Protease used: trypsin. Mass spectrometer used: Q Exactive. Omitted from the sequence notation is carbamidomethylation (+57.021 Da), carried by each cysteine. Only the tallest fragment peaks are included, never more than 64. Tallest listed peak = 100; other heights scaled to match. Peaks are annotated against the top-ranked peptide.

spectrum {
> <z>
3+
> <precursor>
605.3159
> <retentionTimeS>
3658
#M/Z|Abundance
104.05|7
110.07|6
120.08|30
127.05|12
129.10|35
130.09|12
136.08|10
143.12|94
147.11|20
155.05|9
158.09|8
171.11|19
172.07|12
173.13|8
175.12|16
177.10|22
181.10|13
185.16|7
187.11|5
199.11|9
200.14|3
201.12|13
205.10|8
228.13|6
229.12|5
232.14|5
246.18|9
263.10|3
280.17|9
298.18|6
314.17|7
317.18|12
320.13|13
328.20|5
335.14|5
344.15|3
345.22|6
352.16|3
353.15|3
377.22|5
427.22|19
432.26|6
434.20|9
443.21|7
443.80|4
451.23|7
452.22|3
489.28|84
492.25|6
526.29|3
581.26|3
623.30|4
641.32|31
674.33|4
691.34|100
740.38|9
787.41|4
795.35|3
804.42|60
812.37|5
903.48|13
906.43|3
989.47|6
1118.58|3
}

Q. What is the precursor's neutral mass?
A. 1812.926 Da, calculated as (m/z − 1.00728) × 3.

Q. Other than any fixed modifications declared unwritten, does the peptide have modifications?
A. None.

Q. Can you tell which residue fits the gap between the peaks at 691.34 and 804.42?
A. Between the peaks lies a gap of 113.08, matching leucine or isoleucine (L/I), for which the residue mass is 113.08.

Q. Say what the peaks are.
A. 175.12 y1 | 232.14 y2 | 345.22 y3 | 432.26 y4 | 489.28 y5 | 691.34 y7 | 804.42 y8 | 903.48 y9 | 172.07 b2 | 812.37 b8 | 158.09 y1-NH3 | 328.20 y3-NH3 | 155.05 b2-NH3 | 352.16 b4-H2O | 353.15 b4-NH3 | 451.23 b5-H2O | 452.22 b5-NH3 | 581.26 b6-NH3 | 795.35 b8-NH3 | 143.12 LG-CO internal | 171.11 LG internal | 173.13 TV-CO internal | 181.10 PT-H2O internal | 199.11 PT internal | 201.12 TV internal | 229.12 VE internal | 280.17 PTV-H2O internal | 298.18 PTV internal | 314.17 VDV internal | 344.15 EVD internal | 427.22 PTVE internal | 443.21 VEVD internal | 526.29 PTVEV internal | 641.32 PTVEVD internal

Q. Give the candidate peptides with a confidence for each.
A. GNPTVEVDVVLSDGSLGR
Match confidence: 99%

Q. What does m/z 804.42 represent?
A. At m/z 804.42 the ion is y8, which denotes the last 8 residues (LSDGSLGR), charge 1+.